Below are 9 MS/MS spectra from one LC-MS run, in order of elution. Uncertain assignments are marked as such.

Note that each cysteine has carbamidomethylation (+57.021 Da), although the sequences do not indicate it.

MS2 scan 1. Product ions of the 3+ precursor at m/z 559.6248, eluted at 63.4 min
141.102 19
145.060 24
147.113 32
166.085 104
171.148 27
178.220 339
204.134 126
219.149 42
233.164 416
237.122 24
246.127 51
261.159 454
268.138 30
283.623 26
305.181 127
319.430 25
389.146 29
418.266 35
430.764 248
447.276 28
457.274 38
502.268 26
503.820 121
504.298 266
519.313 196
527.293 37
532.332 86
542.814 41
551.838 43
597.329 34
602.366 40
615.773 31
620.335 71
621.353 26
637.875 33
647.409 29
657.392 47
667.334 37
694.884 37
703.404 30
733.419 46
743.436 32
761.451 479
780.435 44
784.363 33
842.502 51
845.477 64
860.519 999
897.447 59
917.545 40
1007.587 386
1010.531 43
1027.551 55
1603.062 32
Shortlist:
1. DGQERPTILK(gg)STAF | 90%
Calculated mass: 1675.8529 Da
Bonds covered: 5 of 13
From protein: Organic cation/carnitine transporter 2 (SLC22A5, O76082)
Stretches of unproven order: D1-T7, K10-T12
Assigned peaks:
166.085 y1
897.447 b8
780.435 y6
1010.531 b9
667.334 y5
784.363 b7
145.060 a2
237.122 y2

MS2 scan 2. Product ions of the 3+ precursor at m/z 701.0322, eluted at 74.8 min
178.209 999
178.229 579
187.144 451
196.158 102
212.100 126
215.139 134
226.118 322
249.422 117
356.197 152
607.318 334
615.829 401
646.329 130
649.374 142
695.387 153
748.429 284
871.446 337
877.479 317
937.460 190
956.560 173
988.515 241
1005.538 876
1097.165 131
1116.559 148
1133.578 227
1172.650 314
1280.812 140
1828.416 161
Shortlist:
1. WK(gg)QLSNPQQEVQNIFK | 90%
Calculated mass: 2100.0752 Da
Bonds covered: 6 of 15
From protein: AP-2 complex subunit alpha-2 (AP2A2, O94973)
Stretches of unproven order: W1-N6, Q12-K16
Assigned peaks:
1005.538 y8
615.829 y10 2+
871.446 b6
607.318 y10-NH3 2+
226.118 internal PQ
877.479 y7
748.429 y6
988.515 y8-NH3
1133.578 y9
1116.559 y9-NH3
649.374 y5

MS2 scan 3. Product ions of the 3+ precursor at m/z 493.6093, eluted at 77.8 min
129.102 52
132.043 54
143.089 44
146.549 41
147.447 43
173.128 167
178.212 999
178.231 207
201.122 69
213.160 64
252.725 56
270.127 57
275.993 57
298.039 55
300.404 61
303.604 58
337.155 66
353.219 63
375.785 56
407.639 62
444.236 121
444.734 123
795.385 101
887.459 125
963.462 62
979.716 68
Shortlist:
1. SILSLGLACFK(gg)R | 60%
Assigned peaks:
173.128 a2
795.385 y5
201.122 b2

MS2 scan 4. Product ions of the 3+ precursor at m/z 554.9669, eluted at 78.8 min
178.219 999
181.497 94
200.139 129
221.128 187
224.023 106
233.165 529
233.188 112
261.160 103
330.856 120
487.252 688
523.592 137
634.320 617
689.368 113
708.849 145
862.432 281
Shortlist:
1. LFNLAK(gg)DIFPNEK | 90%
Calculated mass: 1661.8777 Da
Bonds covered: 4 of 12
From protein: DNA excision repair protein ERCC-6-like (ERCC6L, Q2NKX8)
Stretches of unproven order: L1-F2, N3-K6, D7-I8, P10-K13
Assigned peaks:
487.252 y4
634.320 y5
233.165 a2
862.432 y7
261.160 b2

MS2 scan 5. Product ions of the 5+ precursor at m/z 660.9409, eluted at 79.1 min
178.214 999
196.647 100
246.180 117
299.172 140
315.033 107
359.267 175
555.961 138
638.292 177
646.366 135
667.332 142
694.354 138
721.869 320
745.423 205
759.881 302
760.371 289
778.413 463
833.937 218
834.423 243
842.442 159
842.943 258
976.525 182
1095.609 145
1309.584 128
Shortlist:
1. DGGTGHIPLK(gg)EMPAVQLDTQHMGTDVVIVK | 60%
Assigned peaks:
778.413 y14 2+
721.869 y13 2+
759.881 b14 2+
842.943 y15 2+ isotope
833.937 y15-NH3 2+
638.292 b7
359.267 y3
842.442 y15 2+
299.172 internal AVQ
246.180 y2

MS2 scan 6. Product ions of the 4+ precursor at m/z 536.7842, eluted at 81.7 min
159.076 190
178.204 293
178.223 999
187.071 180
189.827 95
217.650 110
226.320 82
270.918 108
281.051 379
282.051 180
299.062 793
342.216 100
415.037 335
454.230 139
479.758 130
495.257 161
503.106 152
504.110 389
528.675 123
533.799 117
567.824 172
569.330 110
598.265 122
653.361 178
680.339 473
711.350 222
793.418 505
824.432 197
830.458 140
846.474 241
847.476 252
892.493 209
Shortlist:
1. ADPSHFELLK(gg)VLGQGSFGK | 90%
Calculated mass: 2143.1062 Da
Bonds covered: 6 of 18
From protein: Ribosomal protein S6 kinase alpha-1 (RPS6KA1, Q15418)
Stretches of unproven order: A1-D2, P3-L9, G13-Q14, G15-K19
Assigned peaks:
793.418 y8
680.339 y7
711.350 internal PSHFEL
892.493 y9
159.076 a2
187.071 b2
653.361 y17 3+
567.824 y10 2+
495.257 y5
598.265 internal PSHFE

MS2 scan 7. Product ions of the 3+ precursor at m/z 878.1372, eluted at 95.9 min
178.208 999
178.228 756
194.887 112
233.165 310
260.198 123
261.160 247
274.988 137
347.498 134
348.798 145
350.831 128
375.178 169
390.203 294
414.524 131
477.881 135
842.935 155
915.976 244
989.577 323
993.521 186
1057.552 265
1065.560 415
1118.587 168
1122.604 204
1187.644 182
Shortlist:
1. FLEIGK(gg)FDLSQNHPLGMAIFLK | 90%
Calculated mass: 2631.3883 Da
Bonds covered: 6 of 21
From protein: Fatty acid synthase (FASN, P49327)
Stretches of unproven order: F1-L2, G5-K6, F7-H13, P14-F20, L21-K22
Assigned peaks:
1065.560 y18 2+
989.577 y9
233.165 a2
390.203 b3
261.160 b2
915.976 y16 2+
260.198 y2

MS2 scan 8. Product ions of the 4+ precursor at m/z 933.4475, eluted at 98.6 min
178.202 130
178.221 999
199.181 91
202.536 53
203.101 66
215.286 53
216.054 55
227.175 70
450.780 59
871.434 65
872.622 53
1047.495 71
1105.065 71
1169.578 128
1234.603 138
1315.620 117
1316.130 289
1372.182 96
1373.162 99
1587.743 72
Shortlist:
1. LLTETEDWLYEEGEDQAKQAYVDK(gg)LEELMK | 30%
2. LLTETEDWLYEEGEDQAK(gg)QAYVDKLEELMK | 25%
The site of the modification is ambiguous.
Assigned peaks (first sequence):
1316.130 y21 2+ isotope
1169.578 y19 2+
1315.620 y21 2+
1372.182 y22 2+
199.181 a2
1105.065 y18 2+
227.175 b2

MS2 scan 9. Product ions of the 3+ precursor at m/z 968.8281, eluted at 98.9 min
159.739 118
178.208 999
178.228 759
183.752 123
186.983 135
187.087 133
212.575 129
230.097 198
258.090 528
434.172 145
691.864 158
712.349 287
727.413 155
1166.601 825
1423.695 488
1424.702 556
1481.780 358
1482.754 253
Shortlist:
1. LPILLK(gg)GTSDDDVPCPGYLFEEIAK | 60%
Assigned peaks:
1166.601 y10
1424.702 y12 isotope
1423.695 y12
1481.780 b13
712.349 y12 2+
691.864 b12 2+

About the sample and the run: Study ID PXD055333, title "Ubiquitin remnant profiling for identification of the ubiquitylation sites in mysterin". Species sampled: Homo sapiens. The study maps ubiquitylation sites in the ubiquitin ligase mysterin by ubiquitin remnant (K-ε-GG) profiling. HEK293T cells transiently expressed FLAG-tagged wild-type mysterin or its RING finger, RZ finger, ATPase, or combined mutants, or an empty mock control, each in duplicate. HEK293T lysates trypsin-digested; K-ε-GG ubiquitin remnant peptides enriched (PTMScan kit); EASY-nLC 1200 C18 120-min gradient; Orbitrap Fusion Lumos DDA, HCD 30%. The sample: strain: HEK293T; material: cells; extract: K-ε-GG ubiquitin remnant peptide enrichment. For digestion, trypsin was used. For these measurements the instrument was Orbitrap Fusion Lumos and fragmentation was done by HCD.